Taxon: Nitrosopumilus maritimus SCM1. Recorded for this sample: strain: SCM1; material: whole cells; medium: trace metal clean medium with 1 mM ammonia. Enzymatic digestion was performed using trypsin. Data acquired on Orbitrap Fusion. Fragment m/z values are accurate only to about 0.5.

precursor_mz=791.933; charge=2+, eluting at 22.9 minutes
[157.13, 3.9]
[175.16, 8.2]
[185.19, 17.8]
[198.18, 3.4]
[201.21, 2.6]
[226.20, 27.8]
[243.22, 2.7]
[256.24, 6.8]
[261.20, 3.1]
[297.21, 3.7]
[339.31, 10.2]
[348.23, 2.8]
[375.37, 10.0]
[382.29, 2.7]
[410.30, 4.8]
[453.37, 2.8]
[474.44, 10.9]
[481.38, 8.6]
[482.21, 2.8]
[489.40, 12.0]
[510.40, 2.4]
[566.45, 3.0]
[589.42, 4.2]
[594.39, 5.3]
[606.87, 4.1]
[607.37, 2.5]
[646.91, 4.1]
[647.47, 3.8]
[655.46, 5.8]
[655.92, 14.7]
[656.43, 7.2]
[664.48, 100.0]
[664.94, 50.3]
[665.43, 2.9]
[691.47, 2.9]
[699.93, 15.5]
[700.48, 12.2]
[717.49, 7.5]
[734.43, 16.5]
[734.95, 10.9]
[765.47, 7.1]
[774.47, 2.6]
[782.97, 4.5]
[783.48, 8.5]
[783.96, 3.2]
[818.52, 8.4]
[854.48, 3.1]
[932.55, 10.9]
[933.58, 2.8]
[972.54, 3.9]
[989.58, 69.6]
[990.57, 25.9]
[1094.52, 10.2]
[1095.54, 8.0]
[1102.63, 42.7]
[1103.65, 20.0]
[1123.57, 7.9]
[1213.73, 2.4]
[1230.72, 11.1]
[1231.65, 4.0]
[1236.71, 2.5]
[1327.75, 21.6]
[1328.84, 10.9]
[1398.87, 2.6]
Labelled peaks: 175.16 [y1 +R], 375.37 [y3 +SL], 474.44 [y4 +V], 589.42 [y5 +D], 717.49 [y6 +Q], 818.52 [y7 +T], 932.55 [y8 +N], 989.58 [y9 +G], 1102.63 [y10 +I], 1230.72 [y11 +Q], 1327.75 [y12 +P], 664.48 [y12++], 1398.87 [y13 +A], 699.93 [y13++], 185.19 [b2 +IA], 256.24 [b3 +A], 481.38 [b5 +PQ], 594.39 [b6 +I], 765.47 [b8 +GN], 972.54 [y9-NH3], 1213.73 [y11-NH3], 606.87 [y11-H2O++], 655.46 [y12-H2O++], 453.37 [a5], 566.45 [a6], 782.97 [precursor-H2O++], 482.21 [b5 isotope], 933.58 [y8 isotope], 990.57 [y9 isotope], 1103.65 [y10 isotope], 1231.65 [y11 isotope], 1328.84 [y12 isotope]
Sequence: IAAPQIGNTQDVSLR, probability 99%
PTMs: none | Elemental formula: C67H115N21O23 | Monoisotopic mass: 1581.8475 Da | Intensity explained: 64% | Protein's organism: Nitrosopumilus maritimus | Order taken from the database: I1-A2, S13-L14